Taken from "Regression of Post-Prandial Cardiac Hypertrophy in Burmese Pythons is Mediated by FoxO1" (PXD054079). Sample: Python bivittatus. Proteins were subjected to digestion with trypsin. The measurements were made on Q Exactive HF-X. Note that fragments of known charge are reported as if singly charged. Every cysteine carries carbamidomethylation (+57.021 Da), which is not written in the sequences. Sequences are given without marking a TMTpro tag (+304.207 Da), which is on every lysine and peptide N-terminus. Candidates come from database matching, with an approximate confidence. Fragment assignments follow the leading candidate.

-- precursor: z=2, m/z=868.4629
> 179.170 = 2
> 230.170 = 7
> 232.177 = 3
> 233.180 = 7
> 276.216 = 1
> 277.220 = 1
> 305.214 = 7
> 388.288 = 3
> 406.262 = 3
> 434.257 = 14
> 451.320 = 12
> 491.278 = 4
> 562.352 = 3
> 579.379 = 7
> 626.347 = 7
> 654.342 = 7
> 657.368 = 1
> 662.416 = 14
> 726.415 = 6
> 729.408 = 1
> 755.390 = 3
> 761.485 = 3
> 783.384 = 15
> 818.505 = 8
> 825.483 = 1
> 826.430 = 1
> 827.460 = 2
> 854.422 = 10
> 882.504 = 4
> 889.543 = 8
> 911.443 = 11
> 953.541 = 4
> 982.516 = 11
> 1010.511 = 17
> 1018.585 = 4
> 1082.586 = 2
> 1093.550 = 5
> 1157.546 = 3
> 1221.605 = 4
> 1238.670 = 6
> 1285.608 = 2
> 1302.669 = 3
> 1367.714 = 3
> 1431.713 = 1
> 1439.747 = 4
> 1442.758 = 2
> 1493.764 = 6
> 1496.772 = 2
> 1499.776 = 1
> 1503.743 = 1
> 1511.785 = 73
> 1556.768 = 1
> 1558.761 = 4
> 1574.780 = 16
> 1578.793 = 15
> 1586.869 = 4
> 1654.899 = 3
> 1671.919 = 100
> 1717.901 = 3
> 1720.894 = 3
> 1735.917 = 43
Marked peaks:
- y1, 451.32
- y2, 579.38
- y3, 726.42
- y4, 825.48
- y5, 882.50
- y6, 953.54
- y7, 1082.59
- y9, 1302.67
- b1, 434.26
- b2, 491.28
- b3, 654.34
- b4, 783.38
- b5, 854.42
- b6, 911.44
- b7, 1010.51
- b8, 1157.55
- b9, 1285.61
- y2-17, 562.35
- y3-64, 662.42
- y4-64, 761.49
- y5-64, 818.51
- y6-64, 889.54
- y7-64, 1018.59
- y9-64, 1238.67
- b8-64, 1093.55
- b9-64, 1221.61
- a1, 406.26
- a3, 626.35
- a4, 755.39
- a5, 826.43
- a7, 982.52
- precursor, 1735.92
- cleaved tag, 305.21
Interpretation: EGYEAGVM(ox)QK
Confidence: 99%
Other candidates: none
Monoisotopic mass: 1734.9108 Da; Error: +0.3 ppm; Explained intensity: 48%; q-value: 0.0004; Protein: OCIA domain-containing protein 1 (OCIAD1, A0A9F2RF99); Protein's organism: Python bivittatus; Order not fixed by the main ion series: none